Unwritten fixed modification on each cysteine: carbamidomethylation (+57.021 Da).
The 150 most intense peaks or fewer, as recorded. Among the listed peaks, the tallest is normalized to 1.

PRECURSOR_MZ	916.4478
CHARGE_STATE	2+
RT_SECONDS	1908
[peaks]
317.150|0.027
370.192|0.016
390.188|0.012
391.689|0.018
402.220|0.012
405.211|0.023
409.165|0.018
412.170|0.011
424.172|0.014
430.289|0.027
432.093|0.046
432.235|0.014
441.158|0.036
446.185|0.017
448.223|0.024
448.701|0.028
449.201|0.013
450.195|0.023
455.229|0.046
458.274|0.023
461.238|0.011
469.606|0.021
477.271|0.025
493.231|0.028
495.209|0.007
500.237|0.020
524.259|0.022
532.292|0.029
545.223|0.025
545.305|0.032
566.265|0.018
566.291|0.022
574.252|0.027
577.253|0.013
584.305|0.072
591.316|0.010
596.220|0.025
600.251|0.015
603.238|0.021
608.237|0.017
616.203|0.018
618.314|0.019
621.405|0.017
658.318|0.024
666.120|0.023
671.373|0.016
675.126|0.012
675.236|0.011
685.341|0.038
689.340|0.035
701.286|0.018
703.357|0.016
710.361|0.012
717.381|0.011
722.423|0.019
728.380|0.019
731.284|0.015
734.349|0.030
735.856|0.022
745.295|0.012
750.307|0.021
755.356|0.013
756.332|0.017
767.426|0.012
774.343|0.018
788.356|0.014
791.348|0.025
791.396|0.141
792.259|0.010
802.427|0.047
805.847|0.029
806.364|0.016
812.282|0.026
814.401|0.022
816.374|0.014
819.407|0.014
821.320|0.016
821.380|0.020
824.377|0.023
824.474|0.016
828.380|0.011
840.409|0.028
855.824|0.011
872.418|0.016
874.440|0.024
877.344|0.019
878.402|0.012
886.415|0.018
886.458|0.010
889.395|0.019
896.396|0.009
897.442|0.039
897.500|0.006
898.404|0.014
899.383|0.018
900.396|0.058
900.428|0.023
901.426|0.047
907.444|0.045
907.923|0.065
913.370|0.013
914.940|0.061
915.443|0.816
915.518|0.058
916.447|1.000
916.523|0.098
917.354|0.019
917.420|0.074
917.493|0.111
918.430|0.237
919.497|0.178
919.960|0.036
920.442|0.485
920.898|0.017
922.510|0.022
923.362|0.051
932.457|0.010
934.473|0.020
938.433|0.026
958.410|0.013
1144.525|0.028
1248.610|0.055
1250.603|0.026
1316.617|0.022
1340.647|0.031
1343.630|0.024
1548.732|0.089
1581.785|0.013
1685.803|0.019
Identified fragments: 618.314 -> y5+, 689.340 -> y6+ +A, 802.427 -> y7+ +I, 1248.610 -> y11+, 1548.732 -> y14+ +SNV, 584.305 -> b5+, 685.341 -> b6+ +T, 814.401 -> b7+ +E, 1343.630 -> b12+, 1685.803 -> b15+ +IND, 900.428 -> y8-NH3+, 566.291 -> b5-H2O+, 897.442 -> b8-H2O+, 898.404 -> b8-NH3+, 907.444 -> parent-H2O++, 907.923 -> parent-NH3++, 916.447 -> parent++
What it could be:
  (+26)-EKSNVTETDIAEINDK: 85%
Modifications: an acetaldehyde adduct on the N-terminus
Calculated mass: 1830.8847 Da
Mass error: -2.0 ppm
Matched intensity: 27%

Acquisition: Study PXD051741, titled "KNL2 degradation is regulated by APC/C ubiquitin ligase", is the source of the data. The specimen is from Arabidopsis thaliana. Sample details: extract: IgG bead affinity purification, in-gel tryptic digest. The protease used was trypsin. Which instrument? maXis.